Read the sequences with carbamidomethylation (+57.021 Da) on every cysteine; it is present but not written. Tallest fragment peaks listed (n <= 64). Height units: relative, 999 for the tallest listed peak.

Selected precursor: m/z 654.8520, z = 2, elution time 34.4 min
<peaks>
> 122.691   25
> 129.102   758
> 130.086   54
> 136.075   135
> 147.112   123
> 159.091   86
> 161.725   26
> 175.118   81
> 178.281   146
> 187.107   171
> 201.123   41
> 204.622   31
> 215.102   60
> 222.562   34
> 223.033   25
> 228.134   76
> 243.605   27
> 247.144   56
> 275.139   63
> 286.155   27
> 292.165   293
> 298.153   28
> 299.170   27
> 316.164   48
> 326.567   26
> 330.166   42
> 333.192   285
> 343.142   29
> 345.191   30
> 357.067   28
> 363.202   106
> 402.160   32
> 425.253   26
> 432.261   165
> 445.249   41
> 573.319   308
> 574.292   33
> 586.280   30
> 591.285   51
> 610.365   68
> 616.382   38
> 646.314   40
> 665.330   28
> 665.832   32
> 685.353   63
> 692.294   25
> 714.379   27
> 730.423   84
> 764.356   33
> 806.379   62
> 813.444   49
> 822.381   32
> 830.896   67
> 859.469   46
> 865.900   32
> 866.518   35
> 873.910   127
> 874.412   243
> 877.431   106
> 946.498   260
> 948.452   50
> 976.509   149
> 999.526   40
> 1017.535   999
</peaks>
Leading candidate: YKASENAIVWK
Reliability: secure
PTMs: none
Molecular formula: C61H93N15O17
Calculated mass: 1307.6874 Da
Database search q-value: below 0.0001
Protein's organism: Homo sapiens
Measured neutral mass: 1307.689 Da
Fragment ions:
y(1)-H2O: 129.102
y(1)-NH3: 130.086
immonium Y: 136.075
y(1): 147.112
immonium W: 159.091
b(2)-NH3: 275.139
int(VW): 286.155
b(2): 292.165
int(NAI): 299.170
y(2)-NH3: 316.164
y(2): 333.192
b(3)-H2O: 345.191
b(3): 363.202
int(ASEN): 402.160
y(3): 432.261
y(10)^2: 573.319
y(5): 616.382
y(6): 730.423
b(7): 764.356
y(7): 859.469
y(8): 946.498
b(9): 976.509
y(9)-H2O: 999.526
y(9): 1017.535

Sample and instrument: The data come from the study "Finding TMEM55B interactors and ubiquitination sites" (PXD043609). The sample was prepared from Homo sapiens. Experimental condition: strain: U2OS; material: cells; genotype: overexpression of TMEM55B-GFP; extract: GFP immunoprecipitation, gel bands. The digest was prepared with trypsin. Acquisition: HCD on Orbitrap Fusion Lumos.